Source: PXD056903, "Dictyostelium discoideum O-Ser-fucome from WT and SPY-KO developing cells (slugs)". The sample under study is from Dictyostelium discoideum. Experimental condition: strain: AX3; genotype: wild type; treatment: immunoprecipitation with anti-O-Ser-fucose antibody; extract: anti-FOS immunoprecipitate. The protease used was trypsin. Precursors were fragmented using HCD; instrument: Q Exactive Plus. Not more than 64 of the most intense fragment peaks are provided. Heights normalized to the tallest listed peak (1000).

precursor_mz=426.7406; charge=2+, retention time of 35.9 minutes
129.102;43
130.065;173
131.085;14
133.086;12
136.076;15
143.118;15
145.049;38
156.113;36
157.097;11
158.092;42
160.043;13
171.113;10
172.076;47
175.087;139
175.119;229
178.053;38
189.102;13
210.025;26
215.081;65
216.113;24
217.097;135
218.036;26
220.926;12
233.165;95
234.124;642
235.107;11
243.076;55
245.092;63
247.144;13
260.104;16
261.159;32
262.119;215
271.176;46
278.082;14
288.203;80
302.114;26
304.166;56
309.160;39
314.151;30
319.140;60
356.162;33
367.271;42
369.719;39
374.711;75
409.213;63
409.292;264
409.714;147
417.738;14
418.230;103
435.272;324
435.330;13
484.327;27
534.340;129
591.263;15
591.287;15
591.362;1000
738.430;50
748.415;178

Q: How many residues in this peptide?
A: It contains 7 residues.

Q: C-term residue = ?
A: R (arginine).

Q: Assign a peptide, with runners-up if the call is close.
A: NFGVFIR, probability 99%

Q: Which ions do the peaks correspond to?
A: 175.12: y1, 288.20: y2, 435.27: y3, 534.34: y4, 591.36: y5, 738.43: y6, 369.72: y6²⁺, 262.12: b2, 319.14: b3, 158.09: y1-NH3, 271.18: y2-NH3, 245.09: b2-NH3, 302.11: b3-NH3, 234.12: a2, 417.74: p-H2O²⁺, 418.23: p-NH3²⁺, 129.10: internal GV-CO, 157.10: internal GV, 233.17: internal FI-CO, 247.14: internal VF, 261.16: internal FI, 304.17: internal FGV

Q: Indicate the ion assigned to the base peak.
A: The peak at m/z 591.362 belongs to y5, i.e. the last 5 residues (GVFIR), charge 1+.

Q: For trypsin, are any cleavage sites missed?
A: The peptide contains none.